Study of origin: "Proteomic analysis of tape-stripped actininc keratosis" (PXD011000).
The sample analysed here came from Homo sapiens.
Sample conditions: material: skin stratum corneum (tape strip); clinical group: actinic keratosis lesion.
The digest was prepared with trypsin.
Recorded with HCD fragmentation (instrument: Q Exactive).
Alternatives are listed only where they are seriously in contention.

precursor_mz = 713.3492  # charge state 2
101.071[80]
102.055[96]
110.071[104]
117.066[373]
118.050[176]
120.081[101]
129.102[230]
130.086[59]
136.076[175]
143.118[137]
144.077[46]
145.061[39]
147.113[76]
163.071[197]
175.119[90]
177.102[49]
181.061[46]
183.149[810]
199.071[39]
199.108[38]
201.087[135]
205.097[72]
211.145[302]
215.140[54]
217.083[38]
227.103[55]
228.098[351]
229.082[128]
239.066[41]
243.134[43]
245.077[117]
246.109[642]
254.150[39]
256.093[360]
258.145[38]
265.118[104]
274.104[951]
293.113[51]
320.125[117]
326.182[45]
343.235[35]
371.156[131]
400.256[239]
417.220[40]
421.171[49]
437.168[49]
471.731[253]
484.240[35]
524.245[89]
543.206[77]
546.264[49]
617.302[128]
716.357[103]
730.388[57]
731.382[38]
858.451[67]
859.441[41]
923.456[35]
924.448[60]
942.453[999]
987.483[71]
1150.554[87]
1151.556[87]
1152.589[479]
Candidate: (+57.02)-SEPIPESNDGPVK [0.85]
PTMs: carbamidomethylation on the N-terminus; Molecular formula: C60H96N16O24; Bond coverage: 8 of 12; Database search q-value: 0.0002; Measured neutral mass: 1424.684 Da; Order not shown by the fragments: P5-E6, S7-D9, P11-V12
Annotated peaks:
* 942.453 = y9
* 274.104 = b2
* 183.149 = internal PI-CO
* 246.109 = a2
* 1152.589 = y11
* 117.066 = a1
* 256.093 = b2-H2O
* 211.145 = internal PI
* 471.731 = y9^2+
* 400.256 = y4
* 129.102 = y1-H2O
* 371.156 = b3
* 716.357 = y7
* 102.055 = immonium E
* 543.206 = internal PESND
* 147.113 = y1
* 924.448 = y9-H2O
* 130.086 = y1-NH3
* 227.103 = internal EP
* 254.150 = internal GPV
* 145.061 = b1
* 199.071 = internal ES-H2O
* 199.108 = internal EP-CO
* 217.083 = internal ES
* 343.235 = y3
* 484.240 = b4